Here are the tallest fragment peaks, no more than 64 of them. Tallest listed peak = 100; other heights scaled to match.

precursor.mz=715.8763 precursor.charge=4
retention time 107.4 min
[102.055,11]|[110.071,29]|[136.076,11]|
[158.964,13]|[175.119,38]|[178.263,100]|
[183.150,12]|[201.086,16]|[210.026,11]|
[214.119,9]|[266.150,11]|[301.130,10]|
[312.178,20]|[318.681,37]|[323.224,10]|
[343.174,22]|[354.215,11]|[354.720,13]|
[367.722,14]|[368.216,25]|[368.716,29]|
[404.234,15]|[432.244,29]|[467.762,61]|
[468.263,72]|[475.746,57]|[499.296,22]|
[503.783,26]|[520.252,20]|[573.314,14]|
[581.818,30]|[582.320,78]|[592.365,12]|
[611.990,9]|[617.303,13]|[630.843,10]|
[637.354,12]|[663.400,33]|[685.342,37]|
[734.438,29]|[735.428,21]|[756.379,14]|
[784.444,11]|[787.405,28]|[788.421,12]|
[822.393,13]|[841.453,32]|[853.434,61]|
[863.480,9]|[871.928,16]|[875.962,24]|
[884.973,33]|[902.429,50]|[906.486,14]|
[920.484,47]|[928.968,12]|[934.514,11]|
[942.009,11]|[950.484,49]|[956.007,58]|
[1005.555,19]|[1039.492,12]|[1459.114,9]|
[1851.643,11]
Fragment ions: y1 = 175.119 | y2 = 312.178 | y5 = 685.342 | y5^2+ = 343.174 | y6 = 756.379 | y7 = 853.434 | y8 = 950.484 | y8^2+ = 475.746 | y15^2+ = 822.393 | y16^2+ = 871.928 | b3 = 592.365 | b4 = 663.400 | b5 = 734.438 | b6 = 863.480 | b7 = 934.514 | b8 = 1005.555 | int APP = 266.150 | imm. E = 102.055 | imm. H = 110.071
Candidate: (+304.21)-LSSAAEAAIVVLDDSAAPPAPFEHR plus a sodium ion in place of a proton (+21.982 Da), site not determined, 90%
Protein match: Myosin light chain kinase 3 (Mylk3, Q3UIZ8)

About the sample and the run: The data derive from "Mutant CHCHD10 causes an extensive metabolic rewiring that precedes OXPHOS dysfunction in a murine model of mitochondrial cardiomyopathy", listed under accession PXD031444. Organism of origin: Mus musculus. The enzyme used for digestion was trypsin. Tandem mass spectra were obtained on Orbitrap Fusion Lumos by means of HCD fragmentation.